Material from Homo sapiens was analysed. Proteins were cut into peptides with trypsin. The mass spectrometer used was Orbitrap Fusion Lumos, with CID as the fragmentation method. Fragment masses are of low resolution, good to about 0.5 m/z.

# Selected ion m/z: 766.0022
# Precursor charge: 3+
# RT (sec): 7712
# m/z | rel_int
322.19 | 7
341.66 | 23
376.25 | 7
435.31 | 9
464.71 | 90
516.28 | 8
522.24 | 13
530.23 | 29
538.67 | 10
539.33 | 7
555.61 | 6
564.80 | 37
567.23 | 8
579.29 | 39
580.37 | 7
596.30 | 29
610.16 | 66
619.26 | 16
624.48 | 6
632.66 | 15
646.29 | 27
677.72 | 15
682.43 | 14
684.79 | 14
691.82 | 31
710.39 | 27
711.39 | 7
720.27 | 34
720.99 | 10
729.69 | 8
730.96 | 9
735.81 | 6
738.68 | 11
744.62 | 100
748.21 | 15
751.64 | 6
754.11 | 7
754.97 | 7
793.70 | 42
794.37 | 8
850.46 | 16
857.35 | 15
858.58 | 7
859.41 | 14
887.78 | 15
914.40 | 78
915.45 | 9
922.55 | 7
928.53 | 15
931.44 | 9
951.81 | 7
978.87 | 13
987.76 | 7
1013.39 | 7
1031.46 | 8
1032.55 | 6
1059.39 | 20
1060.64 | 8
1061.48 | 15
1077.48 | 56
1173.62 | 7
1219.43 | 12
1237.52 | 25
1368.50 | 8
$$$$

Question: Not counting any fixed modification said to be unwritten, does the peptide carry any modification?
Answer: Yes; a TMT 6/10/11-plex tag on the N-terminus, carbamidomethylation on C8 and oxidation on M11.

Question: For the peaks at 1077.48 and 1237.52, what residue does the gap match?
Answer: Peak-to-peak difference 160.04; matches cysteine (C) with carbamidomethylation, residue mass 160.03.

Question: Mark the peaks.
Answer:
mz,ion
322.19,y2 +FR
435.31,y3 +L
522.24,y4 +S
579.29,y5 +G
710.39,y6 +M
857.35,y7 +M[Oxidation]
914.40,y8 +G
1077.48,y9 +Y
1237.52,y10 +C[Carbamidomethyl]
619.26,y10^2+
1368.50,y11 +M
684.79,y11^2+
567.23,b3 +[TMT6plex]-VTH
682.43,b4 +D
341.66,b4^2+
928.53,b6 +MD
464.71,b6^2+
1059.39,b7 +M
1219.43,b8 +C[Carbamidomethyl]
610.16,b8^2+
691.82,b9^2+ +Y
720.27,b10^2+ +G
793.70,b11^2+ +M[Oxidation]
859.41,b12^2+ +M
887.78,b13^2+ +G
931.44,b14^2+ +S
987.76,b15^2+ +L
1061.48,b16^2+ +F
850.46,b12-H2O^2+
922.55,b14-H2O^2+
978.87,b15-H2O^2+
1031.46,a7
530.23,b7^2+ or y9-H2O^2+
580.37,y5 isotope
915.45,y8 isotope

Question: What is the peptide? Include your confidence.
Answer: [TMT6plex]-VTHDMDMC[Carbamidomethyl]YGM[Oxidation]MGSLFR (secure)

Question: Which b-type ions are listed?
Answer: b3, b4, b6, b7, b8, b9, b10, b11, b12, b13, b14, b15 and b16.

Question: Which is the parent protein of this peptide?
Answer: Cytosolic purine 5'-nucleotidase (NT5C2, P49902), residues 426 to 442.

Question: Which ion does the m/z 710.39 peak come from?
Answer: The signal at m/z 710.39 corresponds to y6, namely the last 6 residues (MGSLFR), charge 1+.

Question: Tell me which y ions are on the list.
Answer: y2, y3, y4, y5, y6, y7, y8, y9, y10 and y11.